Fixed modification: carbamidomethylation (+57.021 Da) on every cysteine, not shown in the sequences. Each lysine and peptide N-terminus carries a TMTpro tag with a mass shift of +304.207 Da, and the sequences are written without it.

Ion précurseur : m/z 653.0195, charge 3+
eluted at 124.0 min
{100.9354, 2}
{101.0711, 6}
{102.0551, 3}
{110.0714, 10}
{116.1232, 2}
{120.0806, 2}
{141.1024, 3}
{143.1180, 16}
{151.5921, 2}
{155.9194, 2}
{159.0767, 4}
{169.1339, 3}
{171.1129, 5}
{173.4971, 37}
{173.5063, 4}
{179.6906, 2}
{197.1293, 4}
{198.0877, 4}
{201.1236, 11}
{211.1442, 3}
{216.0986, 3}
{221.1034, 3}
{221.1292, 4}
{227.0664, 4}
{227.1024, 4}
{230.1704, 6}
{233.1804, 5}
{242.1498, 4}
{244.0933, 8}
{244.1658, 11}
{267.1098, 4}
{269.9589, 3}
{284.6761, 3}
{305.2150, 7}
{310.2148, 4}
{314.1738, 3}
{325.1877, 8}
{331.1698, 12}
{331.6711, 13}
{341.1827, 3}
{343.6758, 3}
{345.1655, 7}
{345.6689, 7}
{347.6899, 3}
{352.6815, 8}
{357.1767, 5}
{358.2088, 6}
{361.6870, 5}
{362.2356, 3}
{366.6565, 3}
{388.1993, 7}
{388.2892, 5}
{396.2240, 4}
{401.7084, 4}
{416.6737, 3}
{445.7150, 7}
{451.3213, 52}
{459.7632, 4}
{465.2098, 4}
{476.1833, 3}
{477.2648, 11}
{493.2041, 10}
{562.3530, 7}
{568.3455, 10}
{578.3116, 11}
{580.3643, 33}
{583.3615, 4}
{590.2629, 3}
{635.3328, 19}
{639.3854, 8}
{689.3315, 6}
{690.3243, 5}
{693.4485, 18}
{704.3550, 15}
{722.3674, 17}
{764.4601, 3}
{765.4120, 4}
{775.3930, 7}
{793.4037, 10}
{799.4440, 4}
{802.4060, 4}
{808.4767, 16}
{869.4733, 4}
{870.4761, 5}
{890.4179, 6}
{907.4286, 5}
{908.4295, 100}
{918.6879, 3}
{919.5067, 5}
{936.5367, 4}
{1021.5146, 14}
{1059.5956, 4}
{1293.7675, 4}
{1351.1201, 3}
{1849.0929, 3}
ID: GDTGSADIQDLEK
Chance of being right: 99%
Mods: only the fixed ones
Molecular formula: C70[13C]14H139N17[15N]4O31
Precursor mass error: +3.6 ppm
Intensity explained: 53%
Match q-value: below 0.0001
From protein: Signal recognition particle receptor subunit beta (Srprb, P47758)
Position in protein: 251-263
Organism: Mus musculus
Marked peaks:
ion	m/z
y1	451.32
y2	580.36
y3	693.45
y4	808.48
y5	936.54
b1	362.24
b2	477.26
b3	578.31
b4	635.33
b5	722.37
b6	793.40
b7	908.43
b8	1021.51
y2-H2O	562.35
y4-NH3²⁺	396.22
y5-NH3	919.51
y5-H2O²⁺	459.76
b5-H2O	704.36
b6-H2O	775.39
b7-H2O	890.42
a6	765.41
TG internal	159.08
GSA-H2O internal	198.09
GSA internal	216.10
IQ internal	242.15
QD internal	244.09
DIQ internal	357.18
imm. Q	101.07
imm. E	102.06
cleaved tag	305.22

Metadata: The specimen is from Mus musculus. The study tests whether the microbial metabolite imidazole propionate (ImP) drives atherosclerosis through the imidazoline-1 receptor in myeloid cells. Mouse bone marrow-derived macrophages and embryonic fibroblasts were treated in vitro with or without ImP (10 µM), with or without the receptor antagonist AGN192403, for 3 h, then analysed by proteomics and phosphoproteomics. The protein sample was treated with trypsin for digestion. The peptide ions were fragmented by HCD; the mass spectrometer was Orbitrap Fusion.